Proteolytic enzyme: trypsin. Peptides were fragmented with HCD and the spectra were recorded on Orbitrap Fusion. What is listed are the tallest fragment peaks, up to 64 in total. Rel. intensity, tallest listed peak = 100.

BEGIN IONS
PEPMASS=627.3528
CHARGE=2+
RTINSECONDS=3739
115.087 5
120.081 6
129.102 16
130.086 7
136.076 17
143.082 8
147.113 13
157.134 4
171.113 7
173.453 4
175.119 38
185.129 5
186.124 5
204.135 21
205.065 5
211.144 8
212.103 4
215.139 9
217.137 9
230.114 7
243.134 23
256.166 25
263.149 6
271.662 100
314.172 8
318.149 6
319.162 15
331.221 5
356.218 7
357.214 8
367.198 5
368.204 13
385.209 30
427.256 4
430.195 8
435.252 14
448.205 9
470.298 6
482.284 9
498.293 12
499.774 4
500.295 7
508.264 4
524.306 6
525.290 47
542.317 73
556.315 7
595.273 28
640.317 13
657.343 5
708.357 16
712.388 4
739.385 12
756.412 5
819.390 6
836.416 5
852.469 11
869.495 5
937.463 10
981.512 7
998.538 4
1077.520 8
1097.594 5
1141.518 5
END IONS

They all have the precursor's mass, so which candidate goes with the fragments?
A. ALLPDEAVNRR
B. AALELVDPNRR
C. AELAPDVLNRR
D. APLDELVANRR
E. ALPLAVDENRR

Best fit: B
Number of matched b and y ions: 3 for A, 15 for B, 6 for C, 2 for D and 3 for E.

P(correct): 0.99
What each peak is: 115.087 a2+, 143.082 b2+, 157.134 int AL-CO, 175.119 y1+, 185.129 int AL, 212.103 int PN, 215.139 int LE-CO, 243.134 int LE, 256.166 b3+, 314.172 int ALE, 331.221 y2+, 356.218 int LEL, 357.214 a4+, 367.198 b4-H2O+, 368.204 int PNR, 385.209 b4+, 427.256 y3-H2O+, 435.252 y7++, 470.298 a5+, 498.293 b5+, 499.774 y8++, 524.306 y4-H2O+, 525.290 y4-NH3+, 542.317 y4+, 556.315 y9++, 640.317 y5-NH3+, 657.343 y5+, 712.388 b7+, 739.385 y6-NH3+, 756.412 y6+, 852.469 y7-NH3+, 869.495 y7+, 981.512 y8-NH3+, 998.538 y8+